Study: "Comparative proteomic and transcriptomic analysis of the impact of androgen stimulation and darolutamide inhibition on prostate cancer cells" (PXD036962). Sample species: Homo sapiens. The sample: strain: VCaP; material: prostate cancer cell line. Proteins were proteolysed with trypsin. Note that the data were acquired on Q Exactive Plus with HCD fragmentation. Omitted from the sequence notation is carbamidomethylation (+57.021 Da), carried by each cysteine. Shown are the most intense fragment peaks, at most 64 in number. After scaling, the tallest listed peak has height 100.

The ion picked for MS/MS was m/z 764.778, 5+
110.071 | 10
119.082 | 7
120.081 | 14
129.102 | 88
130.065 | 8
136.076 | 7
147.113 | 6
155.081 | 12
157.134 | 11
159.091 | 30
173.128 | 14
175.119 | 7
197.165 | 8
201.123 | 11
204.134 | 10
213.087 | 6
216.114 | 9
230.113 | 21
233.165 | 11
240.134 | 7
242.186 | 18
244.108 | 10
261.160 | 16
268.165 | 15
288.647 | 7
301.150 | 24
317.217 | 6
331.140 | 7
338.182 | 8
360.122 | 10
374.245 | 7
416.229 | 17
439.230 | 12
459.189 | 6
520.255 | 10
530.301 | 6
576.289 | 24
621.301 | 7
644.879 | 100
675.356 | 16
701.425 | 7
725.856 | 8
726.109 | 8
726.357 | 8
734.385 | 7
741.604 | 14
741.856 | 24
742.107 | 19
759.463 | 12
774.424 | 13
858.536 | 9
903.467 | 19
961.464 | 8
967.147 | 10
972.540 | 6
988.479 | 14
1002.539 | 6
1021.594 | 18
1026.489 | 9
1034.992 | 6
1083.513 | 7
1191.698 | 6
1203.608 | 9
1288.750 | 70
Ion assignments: 175.119 y1 +R, 338.182 y2 +Y, 439.230 y3 +T, 576.289 y4 +H, 288.647 y4^2+, 675.356 y5 +V, 774.424 y6 +V, 903.467 y7 +E, 1002.539 y8 +V, 1203.608 y10 +SN, 961.464 y16^2+, 1034.992 y17^2+ +F, 988.479 y25^3+, 201.123 b2 +IS, 240.134 b3-18, 726.357 b7-18, 173.128 a2, 301.150 int. TQA, 331.140 int. SGW, 360.122 int. PDM(ox), 459.189 int. PDM(ox)V, 110.071 imm. H, 120.081 imm. F, 136.076 imm. Y, 159.091 imm. W
Ranked matches:
1. ISGWTQALPDM(ox)VVSHLFGKEEM(ox)QSNVEVVHTYR [fairly high]
Mods: oxidation on M11 and oxidation on M22; Molecular formula: C168H259N45O53S2; Theoretical neutral mass: 3818.8396 Da; Intensity explained: 32%; Bond coverage: 13 of 32; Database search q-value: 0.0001